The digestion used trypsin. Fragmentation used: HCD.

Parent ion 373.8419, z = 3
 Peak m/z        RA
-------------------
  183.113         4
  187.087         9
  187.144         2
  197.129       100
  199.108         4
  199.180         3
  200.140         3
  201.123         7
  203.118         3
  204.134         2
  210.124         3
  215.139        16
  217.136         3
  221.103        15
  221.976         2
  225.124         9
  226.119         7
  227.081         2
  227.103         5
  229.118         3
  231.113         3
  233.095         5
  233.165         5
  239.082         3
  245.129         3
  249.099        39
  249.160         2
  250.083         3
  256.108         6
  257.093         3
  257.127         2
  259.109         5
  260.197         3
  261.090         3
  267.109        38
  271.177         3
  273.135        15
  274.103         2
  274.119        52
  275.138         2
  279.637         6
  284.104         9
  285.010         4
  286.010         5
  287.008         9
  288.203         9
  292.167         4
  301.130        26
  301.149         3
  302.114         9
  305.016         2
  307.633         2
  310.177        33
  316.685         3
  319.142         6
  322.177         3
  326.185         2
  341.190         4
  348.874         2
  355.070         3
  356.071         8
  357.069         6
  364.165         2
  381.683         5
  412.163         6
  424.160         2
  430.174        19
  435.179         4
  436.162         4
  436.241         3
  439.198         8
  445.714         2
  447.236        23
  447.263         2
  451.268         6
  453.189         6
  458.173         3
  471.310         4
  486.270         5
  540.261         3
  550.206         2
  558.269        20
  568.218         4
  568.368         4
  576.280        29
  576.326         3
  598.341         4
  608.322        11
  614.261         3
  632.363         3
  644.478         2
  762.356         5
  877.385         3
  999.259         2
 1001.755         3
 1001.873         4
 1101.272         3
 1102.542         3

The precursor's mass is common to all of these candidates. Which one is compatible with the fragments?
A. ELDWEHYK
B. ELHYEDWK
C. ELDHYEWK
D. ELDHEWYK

A

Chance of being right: 99%
Fragment matches: 310.177: y2 | 447.236: y3 | 576.280: y4 | 762.356: y5 | 381.683: y5^2+ | 877.385: y6 | 439.198: y6^2+ | 292.167: y2-H2O | 558.269: y4-H2O | 279.637: y4-H2O^2+ | 225.124: b2-H2O | 215.139: a2 | 412.163: int EHY-H2O | 430.174: int EHY | 435.179: int WEH-H2O | 453.189: int WEH | 568.218: int DWEH